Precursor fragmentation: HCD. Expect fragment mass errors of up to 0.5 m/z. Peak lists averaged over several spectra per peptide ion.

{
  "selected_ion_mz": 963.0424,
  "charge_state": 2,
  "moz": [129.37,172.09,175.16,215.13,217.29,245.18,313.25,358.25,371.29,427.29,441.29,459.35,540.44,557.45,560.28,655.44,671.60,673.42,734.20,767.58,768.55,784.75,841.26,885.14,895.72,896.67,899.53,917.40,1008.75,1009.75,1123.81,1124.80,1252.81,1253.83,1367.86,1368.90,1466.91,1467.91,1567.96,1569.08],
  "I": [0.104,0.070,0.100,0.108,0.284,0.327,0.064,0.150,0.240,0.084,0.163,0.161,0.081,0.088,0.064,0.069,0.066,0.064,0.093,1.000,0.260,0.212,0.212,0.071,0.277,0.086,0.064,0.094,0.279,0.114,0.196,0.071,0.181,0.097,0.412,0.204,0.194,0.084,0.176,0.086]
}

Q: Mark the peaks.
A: 175.16 -> y1 | 371.29 -> y3 | 557.45 -> y5 | 767.58 -> y7 | 895.72 -> y8 | 1008.75 -> y9 | 1123.81 -> y10 | 1252.81 -> y11 | 1367.86 -> y12 | 1466.91 -> y13 | 734.20 -> y13(2+) | 1567.96 -> y14 | 784.75 -> y14(2+) | 841.26 -> y15(2+) | 245.18 -> b2 | 358.25 -> b3 | 459.35 -> b4 | 673.42 -> b6 | 917.40 -> b8 | 441.29 -> b4-H2O | 655.44 -> b6-H2O | 899.53 -> b8-H2O | 217.29 -> a2 | 540.44 -> b5-H2O or y5-NH3 | 768.55 -> y7 M+1 | 896.67 -> y8 M+1 | 1009.75 -> y9 M+1 | 1124.80 -> y10 M+1 | 1253.83 -> y11 M+1 | 1467.91 -> y13 M+1 | 1569.08 -> y14 M+1

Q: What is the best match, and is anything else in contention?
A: MLLTVDEDLKPLSVPVR (99%)

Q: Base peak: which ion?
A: Assignment for m/z 767.58: y7, i.e. the last 7 residues (PLSVPVR), charge 1+.

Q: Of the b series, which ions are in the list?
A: b2, b3, b4, b6 and b8.